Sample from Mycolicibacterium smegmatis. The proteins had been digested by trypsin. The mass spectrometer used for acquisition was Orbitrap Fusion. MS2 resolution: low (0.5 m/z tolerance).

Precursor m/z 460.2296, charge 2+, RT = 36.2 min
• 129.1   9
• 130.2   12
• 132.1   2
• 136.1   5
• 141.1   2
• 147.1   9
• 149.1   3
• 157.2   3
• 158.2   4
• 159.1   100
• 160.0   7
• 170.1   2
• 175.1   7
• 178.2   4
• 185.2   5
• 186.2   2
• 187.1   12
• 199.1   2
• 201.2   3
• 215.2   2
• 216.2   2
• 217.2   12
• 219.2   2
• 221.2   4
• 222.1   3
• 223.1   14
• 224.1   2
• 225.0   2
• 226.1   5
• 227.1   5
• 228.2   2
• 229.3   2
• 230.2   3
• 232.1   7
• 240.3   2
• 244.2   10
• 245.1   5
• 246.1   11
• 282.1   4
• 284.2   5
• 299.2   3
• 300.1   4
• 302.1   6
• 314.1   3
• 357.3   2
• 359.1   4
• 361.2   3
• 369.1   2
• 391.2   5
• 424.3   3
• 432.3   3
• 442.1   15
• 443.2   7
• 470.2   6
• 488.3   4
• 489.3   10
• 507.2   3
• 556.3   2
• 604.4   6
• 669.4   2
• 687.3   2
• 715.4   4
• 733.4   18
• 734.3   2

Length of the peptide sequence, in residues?
Number of residues: 8.

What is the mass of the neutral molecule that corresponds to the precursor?
918.445 Da, where the mass equals 2 times (m/z − 1.00728).

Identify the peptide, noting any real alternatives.
SVEDGWVK [confident]

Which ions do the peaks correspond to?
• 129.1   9 y1-H2O
• 130.2   12 unknown
• 132.1   2 unknown
• 136.1   5 unknown
• 141.1   2 unknown
• 147.1   9 y1
• 149.1   3 unknown
• 157.2   3 unknown
• 158.2   4 unknown
• 159.1   100 unknown
• 160.0   7 unknown
• 170.1   2 unknown
• 175.1   7 unknown
• 178.2   4 unknown
• 185.2   5 unknown
• 186.2   2 unknown
• 187.1   12 b2
• 199.1   2 unknown
• 201.2   3 unknown
• 215.2   2 unknown
• 216.2   2 unknown
• 217.2   12 unknown
• 219.2   2 unknown
• 221.2   4 unknown
• 222.1   3 unknown
• 223.1   14 unknown
• 224.1   2 unknown
• 225.0   2 unknown
• 226.1   5 unknown
• 227.1   5 unknown
• 228.2   2 unknown
• 229.3   2 unknown
• 230.2   3 unknown
• 232.1   7 unknown
• 240.3   2 unknown
• 244.2   10 unknown
• 245.1   5 unknown
• 246.1   11 y2
• 282.1   4 unknown
• 284.2   5 unknown
• 299.2   3 unknown
• 300.1   4 unknown
• 302.1   6 unknown
• 314.1   3 unknown
• 357.3   2 unknown
• 359.1   4 unknown
• 361.2   3 unknown
• 369.1   2 unknown
• 391.2   5 unknown
• 424.3   3 unknown
• 432.3   3 y3
• 442.1   15 unknown
• 443.2   7 unknown
• 470.2   6 b5-H2O
• 488.3   4 b5
• 489.3   10 y4
• 507.2   3 unknown
• 556.3   2 unknown
• 604.4   6 y5
• 669.4   2 unknown
• 687.3   2 unknown
• 715.4   4 y6-H2O
• 733.4   18 y6
• 734.3   2 y6 isotope

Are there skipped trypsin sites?
Zero missed sites.

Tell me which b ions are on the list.
b2 and b5.